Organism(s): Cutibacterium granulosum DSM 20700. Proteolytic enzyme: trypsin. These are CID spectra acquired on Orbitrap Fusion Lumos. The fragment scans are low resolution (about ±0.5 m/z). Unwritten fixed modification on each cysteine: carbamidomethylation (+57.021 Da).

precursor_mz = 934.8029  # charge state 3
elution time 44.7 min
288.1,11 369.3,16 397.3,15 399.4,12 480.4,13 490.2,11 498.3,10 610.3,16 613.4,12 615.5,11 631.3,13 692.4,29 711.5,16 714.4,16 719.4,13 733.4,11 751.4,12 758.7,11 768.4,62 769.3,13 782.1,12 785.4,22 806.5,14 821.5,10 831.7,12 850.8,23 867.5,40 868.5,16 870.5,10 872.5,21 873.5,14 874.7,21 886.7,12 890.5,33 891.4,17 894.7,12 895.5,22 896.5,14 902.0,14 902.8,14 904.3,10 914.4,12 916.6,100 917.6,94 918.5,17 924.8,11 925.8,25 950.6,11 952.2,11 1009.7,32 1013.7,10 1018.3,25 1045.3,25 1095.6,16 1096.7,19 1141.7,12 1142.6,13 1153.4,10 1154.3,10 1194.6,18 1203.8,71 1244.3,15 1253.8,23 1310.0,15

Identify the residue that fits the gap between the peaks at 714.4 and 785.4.
The spacing comes out at 71.0. That corresponds to alanine (A), residue mass 71.0.

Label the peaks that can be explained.
610.3,y6+
711.5,y7+
768.4,y8+
867.5,y9+
782.1,y17++
831.7,y18++
895.5,y19++
952.2,y20++
1009.7,y21++
1045.3,y22++
1095.6,y23++
1153.4,y24++
1203.8,y25++
1310.0,y27++
397.3,b4+
498.3,b5+
613.4,b6+
714.4,b7+
785.4,b8+
1013.7,b10+
1141.7,b11+
1018.3,b21++
480.4,b5-H2O+
769.3,y8+ isotope
868.5,y9+ isotope

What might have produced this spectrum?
{"IALVTDTADLQVQTHGGGSAVGTGGM(+15.99)TTK": "almost certain"}